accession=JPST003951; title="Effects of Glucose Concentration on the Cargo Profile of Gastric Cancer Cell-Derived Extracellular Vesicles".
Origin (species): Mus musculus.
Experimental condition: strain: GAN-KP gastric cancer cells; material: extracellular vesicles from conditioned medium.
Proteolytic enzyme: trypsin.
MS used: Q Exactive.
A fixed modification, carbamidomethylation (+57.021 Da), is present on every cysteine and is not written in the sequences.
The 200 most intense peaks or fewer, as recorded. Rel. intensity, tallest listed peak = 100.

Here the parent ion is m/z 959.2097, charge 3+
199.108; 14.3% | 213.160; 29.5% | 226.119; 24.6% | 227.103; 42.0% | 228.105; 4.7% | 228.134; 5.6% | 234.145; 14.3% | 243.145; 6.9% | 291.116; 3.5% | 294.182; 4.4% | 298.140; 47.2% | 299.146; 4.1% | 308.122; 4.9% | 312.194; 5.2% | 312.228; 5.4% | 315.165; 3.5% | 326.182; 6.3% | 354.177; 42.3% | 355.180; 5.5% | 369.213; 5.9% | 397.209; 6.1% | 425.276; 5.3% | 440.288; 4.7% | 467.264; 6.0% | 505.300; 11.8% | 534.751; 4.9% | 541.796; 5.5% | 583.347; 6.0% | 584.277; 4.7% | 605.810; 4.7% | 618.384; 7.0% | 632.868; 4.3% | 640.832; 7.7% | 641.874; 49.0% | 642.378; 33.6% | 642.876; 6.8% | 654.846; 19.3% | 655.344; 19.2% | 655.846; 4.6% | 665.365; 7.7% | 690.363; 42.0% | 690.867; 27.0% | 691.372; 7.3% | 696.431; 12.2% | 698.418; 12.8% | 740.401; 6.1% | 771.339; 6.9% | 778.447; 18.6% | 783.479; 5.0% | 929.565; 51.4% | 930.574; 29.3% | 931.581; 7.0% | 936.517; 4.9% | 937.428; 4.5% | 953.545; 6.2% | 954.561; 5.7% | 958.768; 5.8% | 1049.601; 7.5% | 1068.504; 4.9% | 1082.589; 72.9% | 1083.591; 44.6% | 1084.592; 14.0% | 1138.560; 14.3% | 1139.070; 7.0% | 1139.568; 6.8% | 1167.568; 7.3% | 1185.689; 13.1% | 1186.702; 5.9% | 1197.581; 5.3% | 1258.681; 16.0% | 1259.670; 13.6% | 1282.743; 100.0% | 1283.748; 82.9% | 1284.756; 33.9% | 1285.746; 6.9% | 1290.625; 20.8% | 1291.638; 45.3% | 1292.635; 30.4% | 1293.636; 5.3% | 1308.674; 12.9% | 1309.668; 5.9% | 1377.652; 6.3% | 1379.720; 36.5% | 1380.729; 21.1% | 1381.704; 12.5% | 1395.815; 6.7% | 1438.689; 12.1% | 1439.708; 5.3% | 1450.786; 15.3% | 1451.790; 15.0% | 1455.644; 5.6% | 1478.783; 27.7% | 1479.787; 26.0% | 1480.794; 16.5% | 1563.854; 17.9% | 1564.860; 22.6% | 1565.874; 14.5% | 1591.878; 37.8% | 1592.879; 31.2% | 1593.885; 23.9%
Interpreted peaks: 929.565: y7+, 930.574: y7+ iso1, 931.581: y7+ iso2, 953.545: prec-NH3+++, 1139.568: a12+, 1167.568: b12+, 1379.720: b14+, 1380.729: b14+ iso1, 1450.786: a15+, 1451.790: a15+ iso1, 1478.783: b15+, 1479.787: b15+ iso1, 1480.794: b15+ iso2, 1591.878: b16+, 1592.879: b16+ iso1, 1593.885: b16+ iso2
Possible sequences:
1. STFDAASFIGGIVLVLGVQAVIFFLYK 0.55
Precursor neutral mass: 2874.607 Da